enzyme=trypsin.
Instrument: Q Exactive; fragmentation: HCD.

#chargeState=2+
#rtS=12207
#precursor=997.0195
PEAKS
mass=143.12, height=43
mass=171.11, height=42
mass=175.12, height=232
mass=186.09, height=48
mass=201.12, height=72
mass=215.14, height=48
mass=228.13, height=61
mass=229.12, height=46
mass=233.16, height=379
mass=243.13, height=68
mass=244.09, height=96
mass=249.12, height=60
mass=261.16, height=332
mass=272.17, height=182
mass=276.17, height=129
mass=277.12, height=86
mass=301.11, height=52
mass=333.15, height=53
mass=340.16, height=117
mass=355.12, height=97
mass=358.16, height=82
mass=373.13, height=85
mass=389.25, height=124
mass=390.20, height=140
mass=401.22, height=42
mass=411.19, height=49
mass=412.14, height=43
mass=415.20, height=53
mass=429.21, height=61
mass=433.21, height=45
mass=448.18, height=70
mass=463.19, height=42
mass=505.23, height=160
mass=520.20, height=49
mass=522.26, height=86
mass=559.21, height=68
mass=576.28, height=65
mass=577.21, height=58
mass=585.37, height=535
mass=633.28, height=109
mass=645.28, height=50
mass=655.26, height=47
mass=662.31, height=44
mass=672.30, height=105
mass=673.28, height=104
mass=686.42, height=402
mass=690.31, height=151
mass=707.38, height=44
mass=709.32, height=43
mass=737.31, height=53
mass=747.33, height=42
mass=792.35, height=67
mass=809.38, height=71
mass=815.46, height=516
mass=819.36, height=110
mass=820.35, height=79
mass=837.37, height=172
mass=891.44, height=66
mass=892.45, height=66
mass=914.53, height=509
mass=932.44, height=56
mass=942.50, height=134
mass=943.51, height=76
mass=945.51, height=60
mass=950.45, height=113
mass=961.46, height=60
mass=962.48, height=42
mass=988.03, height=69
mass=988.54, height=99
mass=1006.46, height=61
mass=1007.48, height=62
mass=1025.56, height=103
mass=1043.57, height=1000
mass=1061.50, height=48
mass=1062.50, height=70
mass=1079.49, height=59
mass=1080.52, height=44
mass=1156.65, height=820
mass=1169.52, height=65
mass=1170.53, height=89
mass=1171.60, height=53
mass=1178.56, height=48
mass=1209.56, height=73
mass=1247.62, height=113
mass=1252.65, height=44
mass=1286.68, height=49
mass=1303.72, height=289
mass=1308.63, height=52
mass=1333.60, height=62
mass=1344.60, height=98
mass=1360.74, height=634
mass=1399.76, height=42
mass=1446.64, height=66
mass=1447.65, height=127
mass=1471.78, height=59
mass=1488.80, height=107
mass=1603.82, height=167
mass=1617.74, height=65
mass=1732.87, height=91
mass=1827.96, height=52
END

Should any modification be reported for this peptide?
No, there is none to report.

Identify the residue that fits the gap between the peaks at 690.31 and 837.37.
With a residue mass of 147.07, phenylalanine (F) matches the gap of 147.06.

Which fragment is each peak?
175.12 is y1 | 201.12 is int. EV-CO | 215.14 is int. LT | 229.12 is int. EV | 233.16 is int. FL-CO | 243.13 is int. LE | 244.09 is int. GEG | 261.16 is int. FL | 276.17 is y2 | 358.16 is int. EVE | 373.13 is int. EGEG | 389.25 is y3 | 390.20 is int. FLE | 429.21 is b4-H2O | 585.37 is y5 | 633.28 is b6 | 672.30 is b7-H2O | 686.42 is y6 | 690.31 is b7 | 809.38 is a8 | 815.46 is y7 | 819.36 is b8-H2O | 837.37 is b8 | 914.53 is y8 | 932.44 is b9-H2O | 950.45 is b9 | 1025.56 is y9-H2O | 1043.57 is y9 | 1079.49 is b10 | 1156.65 is y10 | 1178.56 is b11 | 1303.72 is y11 | 1360.74 is y12 | 1471.78 is y13-H2O

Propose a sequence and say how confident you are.
GFLEGEGFIEVETPVLTR [firm, 99%]

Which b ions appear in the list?
b6, b7, b8, b9, b10 and b11.

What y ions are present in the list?
y1, y2, y3, y5, y6, y7, y8, y9, y10, y11 and y12.

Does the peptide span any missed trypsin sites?
Missed sites: 0.

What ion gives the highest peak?
The peak at m/z 1043.57 comes from y9, that is, the last 9 residues (EVETPVLTR), charge 1+.